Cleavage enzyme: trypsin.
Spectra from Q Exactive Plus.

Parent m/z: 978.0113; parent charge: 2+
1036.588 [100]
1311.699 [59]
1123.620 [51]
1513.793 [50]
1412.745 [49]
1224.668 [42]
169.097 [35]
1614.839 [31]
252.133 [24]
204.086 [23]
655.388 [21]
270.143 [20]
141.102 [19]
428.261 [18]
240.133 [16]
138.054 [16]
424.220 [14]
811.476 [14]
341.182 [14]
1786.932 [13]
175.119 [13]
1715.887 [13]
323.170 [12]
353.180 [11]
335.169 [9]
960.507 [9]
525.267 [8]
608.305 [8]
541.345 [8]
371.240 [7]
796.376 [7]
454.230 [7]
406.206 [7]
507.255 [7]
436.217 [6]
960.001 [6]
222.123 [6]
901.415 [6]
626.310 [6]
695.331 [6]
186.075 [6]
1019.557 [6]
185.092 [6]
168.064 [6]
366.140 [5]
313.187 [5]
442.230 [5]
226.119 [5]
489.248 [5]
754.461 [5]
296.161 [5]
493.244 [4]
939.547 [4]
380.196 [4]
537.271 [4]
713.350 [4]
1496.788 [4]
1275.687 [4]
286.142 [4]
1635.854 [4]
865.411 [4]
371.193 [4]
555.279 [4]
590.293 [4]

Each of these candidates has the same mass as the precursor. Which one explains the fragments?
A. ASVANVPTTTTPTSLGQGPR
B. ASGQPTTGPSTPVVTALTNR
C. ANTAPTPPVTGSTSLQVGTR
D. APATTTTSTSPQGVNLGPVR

Option D. For the b and y ions, the match counts are 1 for A, 1 for B, 1 for C and 20 for D.

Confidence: very high
Assigned peaks: 141.102 a2 | 169.097 b2 | 175.119 y1 | 185.092 int(SP) | 222.123 b3-H2O | 226.119 int(PQ) | 240.133 b3 | 252.133 int(PAT-H2O) | 270.143 int(PAT) | 286.142 int(TSP) | 313.187 a4 | 323.170 b4-H2O | 341.182 b4 | 371.193 int(PATT) | 371.240 y3 | 424.220 b5-H2O | 428.261 y4 | 442.230 b5 | 525.267 b6-H2O | 541.345 y5 | 626.310 b7-H2O | 655.388 y6 | 713.350 b8-H2O | 754.461 y7 | 811.476 y8 | 1019.557 y10-NH3 | 1036.588 y10 | 1123.620 y11 | 1224.668 y12 | 1311.699 y13 | 1412.745 y14 | 1513.793 y15 | 1614.839 y16 | 1715.887 y17 | 1786.932 y18